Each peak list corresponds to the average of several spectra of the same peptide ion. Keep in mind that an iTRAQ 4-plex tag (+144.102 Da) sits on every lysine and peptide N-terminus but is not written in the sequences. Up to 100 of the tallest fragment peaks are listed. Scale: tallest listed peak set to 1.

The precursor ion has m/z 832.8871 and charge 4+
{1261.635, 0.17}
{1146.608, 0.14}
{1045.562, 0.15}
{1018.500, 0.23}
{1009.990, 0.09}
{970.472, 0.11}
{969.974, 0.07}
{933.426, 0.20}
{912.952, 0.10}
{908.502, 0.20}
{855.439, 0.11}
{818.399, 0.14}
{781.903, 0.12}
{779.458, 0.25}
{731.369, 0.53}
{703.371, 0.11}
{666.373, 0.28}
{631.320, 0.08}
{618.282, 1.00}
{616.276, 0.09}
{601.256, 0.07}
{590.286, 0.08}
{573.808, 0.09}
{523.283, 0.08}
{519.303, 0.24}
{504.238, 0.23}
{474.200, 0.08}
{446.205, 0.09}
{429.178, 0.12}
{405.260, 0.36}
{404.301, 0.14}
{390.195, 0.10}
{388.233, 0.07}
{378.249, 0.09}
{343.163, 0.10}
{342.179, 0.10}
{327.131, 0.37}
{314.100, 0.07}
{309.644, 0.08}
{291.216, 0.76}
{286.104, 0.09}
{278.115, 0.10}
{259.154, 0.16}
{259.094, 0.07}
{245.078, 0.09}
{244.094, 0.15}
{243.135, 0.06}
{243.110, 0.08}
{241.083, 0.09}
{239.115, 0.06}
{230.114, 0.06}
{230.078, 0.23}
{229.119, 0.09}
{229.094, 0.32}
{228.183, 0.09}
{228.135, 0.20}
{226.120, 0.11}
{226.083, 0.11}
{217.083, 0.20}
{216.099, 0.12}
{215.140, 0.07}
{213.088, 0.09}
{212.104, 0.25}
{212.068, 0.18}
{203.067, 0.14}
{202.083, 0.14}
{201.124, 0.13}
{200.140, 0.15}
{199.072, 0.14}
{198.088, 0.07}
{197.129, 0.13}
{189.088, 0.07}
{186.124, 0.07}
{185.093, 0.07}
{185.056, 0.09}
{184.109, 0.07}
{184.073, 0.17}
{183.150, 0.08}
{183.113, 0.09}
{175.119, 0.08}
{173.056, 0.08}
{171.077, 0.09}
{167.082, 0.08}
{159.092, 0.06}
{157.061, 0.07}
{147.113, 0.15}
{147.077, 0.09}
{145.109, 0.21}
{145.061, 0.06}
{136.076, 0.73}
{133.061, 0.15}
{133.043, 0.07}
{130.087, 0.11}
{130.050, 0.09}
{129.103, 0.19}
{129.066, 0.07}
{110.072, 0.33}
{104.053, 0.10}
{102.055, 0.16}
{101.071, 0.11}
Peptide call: NMNNISDTDGSPNDFTSIDTHELFNNK (0.99)
Modifications: only the fixed ones
Theoretical neutral mass: 3327.5193 Da
Share of listed intensity explained: 69%
Cleavages seen: 21 of 26
Peak labels: 618.282 b4, 291.216 y1, 731.369 b5, 327.131 PND internal, 405.260 y2, 110.072 Imm-H, 229.094 NN internal, 666.373 y4, 779.458 y5, 212.104 PN internal, 519.303 y3, 504.238 b3, 230.078 ND internal, 1018.500 y16++, 145.109 whole tag, 908.502 y6, 217.083 DT internal, 228.135 NI internal, 933.426 b7, 1261.635 y9, 259.154 b1, 102.055 Imm-E, 200.140 NI-CO internal, 1045.562 y7, 202.083 ND-CO internal, 1146.608 y8, 818.399 b6, 203.067 SD internal, 199.072 DT-H2O internal, 201.124 IS internal, 781.903 y12++, 703.371 a5, 855.439 y13++, 970.472 y15++ M+1, 342.179 NNI internal, 390.195 b2, 104.053 Imm-M, 912.952 y14++, 183.113 IS-H2O internal, 1009.990 y16-NH3++, 185.056 SD-H2O internal, 229.119 ID internal, 171.077 TS-H2O internal, 573.808 y8++, 590.286 a4, 631.320 y9++, 167.082 SP-H2O internal, 523.283 y7++, 474.200 PNDF internal, 173.056 DG internal, 388.233 y2-NH3, 969.974 y15++, 185.093 SP internal, 601.256 b4-NH3, 189.088 TS internal, 215.140 EL-CO internal, 184.109 PN-CO internal, 243.135 EL internal, 239.115 TH internal, 145.061 GS internal

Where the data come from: The sample was taken from Plasmodium falciparum. Fragmentation technique: HCD.